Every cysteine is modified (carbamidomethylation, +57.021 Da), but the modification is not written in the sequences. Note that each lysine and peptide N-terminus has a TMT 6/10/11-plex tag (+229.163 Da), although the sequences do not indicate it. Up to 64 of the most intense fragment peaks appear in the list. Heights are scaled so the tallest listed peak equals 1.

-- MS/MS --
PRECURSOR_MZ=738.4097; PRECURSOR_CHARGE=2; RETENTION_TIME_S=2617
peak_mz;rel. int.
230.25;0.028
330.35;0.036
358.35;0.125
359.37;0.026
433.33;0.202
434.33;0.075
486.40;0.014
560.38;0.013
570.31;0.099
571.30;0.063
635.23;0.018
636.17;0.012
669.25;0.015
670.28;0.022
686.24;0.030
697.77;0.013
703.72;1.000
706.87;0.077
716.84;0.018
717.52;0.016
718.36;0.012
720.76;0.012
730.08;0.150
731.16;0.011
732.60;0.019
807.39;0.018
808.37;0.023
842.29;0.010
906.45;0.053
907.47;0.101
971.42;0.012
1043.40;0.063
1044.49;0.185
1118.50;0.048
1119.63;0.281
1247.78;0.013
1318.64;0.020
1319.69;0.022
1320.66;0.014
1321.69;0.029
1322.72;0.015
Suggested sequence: QPDVTASDGK
ID confidence: almost certain, 99%
Alternative assignments: nothing close
Monoisotopic mass: 1474.8033 Da
Precursor error: +1.0 ppm
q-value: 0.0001
Protein's organism: Mus musculus
Observed mass: 1474.805 Da
Marked peaks:
330.35  a1
358.35  b1 or y1-18
433.33  y2
434.33  y2 isotope
570.31  b3
906.45  y7
1043.40  b8
1118.50  y9

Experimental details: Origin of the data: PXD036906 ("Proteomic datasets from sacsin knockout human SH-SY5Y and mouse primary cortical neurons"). The sample was taken from Mus musculus. Digestion protease: trypsin. How were the ions fragmented? By CID. Fragment masses are of low resolution, good to about 0.5 m/z.